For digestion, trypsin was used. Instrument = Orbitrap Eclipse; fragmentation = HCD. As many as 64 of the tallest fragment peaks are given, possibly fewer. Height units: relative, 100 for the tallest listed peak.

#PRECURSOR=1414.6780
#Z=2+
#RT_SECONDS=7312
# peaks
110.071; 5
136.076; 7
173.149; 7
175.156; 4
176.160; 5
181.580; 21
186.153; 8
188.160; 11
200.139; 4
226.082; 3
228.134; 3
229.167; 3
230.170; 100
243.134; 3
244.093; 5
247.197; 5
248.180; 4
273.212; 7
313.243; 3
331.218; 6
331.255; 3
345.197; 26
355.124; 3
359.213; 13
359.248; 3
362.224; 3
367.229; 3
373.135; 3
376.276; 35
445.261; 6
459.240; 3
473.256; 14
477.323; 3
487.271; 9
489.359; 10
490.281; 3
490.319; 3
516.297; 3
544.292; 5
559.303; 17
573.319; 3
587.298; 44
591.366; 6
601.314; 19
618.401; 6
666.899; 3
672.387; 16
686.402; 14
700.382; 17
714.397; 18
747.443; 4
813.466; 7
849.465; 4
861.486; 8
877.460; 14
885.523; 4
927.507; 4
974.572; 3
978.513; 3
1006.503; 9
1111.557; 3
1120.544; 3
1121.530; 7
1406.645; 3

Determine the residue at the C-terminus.
Lysine, symbol K.

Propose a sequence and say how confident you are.
* (tmt)-DQNILNS(ph)DQEDC(cam)LINEELK(tmt), 99%

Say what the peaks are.
230.17 → whole tag
587.30 → b3
376.28 → y1
345.20 → b1
700.38 → b4
559.30 → a3
672.39 → a4
473.26 → b2
489.36 → y2
861.49 → y5
813.47 → b5
1121.53 → y16^2
445.26 → a2
618.40 → y3
927.51 → b6
747.44 → y4
373.14 → DQE internal
974.57 → y6
359.25 → y1-17
1111.56 → b8-98
355.12 → DQE-18 internal

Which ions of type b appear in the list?
b1, b2, b3, b4, b5 and b6.